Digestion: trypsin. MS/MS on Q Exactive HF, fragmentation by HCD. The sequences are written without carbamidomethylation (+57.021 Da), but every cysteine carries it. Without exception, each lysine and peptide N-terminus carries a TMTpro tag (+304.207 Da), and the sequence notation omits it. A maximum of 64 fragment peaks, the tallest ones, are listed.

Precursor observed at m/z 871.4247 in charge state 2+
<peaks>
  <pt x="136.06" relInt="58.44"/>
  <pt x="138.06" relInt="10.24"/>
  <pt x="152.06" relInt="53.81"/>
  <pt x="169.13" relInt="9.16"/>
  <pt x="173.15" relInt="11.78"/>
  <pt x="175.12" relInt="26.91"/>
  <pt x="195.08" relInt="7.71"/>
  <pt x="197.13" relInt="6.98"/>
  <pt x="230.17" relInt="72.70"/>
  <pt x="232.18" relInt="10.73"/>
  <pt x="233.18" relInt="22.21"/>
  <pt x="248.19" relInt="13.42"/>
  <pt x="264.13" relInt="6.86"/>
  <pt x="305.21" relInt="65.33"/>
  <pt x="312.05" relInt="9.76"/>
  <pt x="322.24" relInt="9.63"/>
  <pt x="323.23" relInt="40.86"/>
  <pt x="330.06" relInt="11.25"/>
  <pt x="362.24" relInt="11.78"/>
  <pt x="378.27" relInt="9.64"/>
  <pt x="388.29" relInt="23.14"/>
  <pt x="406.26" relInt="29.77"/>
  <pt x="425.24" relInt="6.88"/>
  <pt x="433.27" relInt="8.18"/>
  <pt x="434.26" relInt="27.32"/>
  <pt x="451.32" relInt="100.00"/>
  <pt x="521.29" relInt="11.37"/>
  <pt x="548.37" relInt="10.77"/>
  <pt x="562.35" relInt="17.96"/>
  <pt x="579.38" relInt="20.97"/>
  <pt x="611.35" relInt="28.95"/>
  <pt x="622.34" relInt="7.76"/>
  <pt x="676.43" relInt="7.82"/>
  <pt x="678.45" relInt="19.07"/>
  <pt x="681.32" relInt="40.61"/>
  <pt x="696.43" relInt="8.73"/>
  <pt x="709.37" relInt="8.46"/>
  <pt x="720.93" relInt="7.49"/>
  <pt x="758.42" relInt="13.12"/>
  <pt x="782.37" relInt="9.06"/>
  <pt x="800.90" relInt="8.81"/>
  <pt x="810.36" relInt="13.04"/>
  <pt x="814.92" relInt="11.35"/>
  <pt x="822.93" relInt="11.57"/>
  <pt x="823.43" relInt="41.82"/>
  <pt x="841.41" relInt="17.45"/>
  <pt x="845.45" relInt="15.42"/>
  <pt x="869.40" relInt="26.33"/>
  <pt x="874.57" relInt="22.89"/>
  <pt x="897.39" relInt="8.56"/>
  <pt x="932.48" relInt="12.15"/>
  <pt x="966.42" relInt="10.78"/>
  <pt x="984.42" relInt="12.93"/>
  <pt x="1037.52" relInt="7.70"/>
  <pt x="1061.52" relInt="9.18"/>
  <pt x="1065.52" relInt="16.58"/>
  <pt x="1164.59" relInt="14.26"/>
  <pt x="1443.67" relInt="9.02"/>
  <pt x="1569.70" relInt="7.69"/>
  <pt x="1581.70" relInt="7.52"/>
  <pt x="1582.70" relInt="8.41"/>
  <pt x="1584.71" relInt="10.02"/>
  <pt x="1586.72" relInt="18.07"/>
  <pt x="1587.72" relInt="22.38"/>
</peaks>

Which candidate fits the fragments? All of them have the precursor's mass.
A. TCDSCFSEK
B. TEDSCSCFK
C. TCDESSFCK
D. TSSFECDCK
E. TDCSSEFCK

C
Matched b and y ions per candidate: 4 for A, 6 for B, 11 for C, 3 for D and 8 for E.

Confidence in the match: 0.99
Ions assigned:
| m/z | ion |
|---|---|
| 305.21 | tag ion |
| 378.27 | a1 |
| 406.26 | b1 |
| 451.32 | y1 |
| 611.35 | y2 |
| 681.32 | b3 |
| 758.42 | y3 |
| 782.37 | a4 |
| 810.36 | b4 |
| 845.45 | y4 |
| 869.40 | a5 |
| 897.39 | b5 |
| 932.48 | y5 |
| 966.42 | b6-H2O |
| 984.42 | b6 |
| 1061.52 | y6 |